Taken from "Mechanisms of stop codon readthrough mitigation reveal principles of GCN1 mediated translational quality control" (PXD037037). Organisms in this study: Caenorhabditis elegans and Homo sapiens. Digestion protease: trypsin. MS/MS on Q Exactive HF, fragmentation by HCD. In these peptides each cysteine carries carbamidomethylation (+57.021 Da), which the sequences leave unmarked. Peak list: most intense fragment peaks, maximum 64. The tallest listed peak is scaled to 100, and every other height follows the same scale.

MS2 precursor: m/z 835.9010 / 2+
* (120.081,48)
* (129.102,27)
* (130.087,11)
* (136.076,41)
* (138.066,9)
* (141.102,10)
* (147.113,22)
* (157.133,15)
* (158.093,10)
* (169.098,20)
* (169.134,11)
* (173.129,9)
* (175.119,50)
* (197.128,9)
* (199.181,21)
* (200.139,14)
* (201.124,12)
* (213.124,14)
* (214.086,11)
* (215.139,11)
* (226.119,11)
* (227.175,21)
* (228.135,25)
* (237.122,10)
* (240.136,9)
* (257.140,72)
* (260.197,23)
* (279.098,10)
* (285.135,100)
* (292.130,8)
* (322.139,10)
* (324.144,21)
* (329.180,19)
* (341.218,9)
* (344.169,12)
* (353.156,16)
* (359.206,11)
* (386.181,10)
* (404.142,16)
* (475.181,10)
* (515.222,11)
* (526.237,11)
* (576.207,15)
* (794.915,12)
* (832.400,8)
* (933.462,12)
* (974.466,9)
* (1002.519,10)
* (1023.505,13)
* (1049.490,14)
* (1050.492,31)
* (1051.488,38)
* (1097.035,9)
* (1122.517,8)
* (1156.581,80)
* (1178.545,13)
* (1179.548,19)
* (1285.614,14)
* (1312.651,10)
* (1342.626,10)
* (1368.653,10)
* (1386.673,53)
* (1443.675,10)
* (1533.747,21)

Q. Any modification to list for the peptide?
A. Nope.

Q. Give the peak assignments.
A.
- y1, 175.119
- y3, 359.206
- y8, 1002.519
- y10, 1156.581
- y11, 1285.614
- y12, 1386.673
- y13, 1533.747
- b2, 285.135
- b3, 386.181
- b4, 515.222
- y1-NH3, 158.093
- y12-H2O, 1368.653
- a2, 257.140
- immonium F, 120.081
- immonium Y, 136.076

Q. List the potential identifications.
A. HFTEPGGYLYFPSR
Match confidence: 99%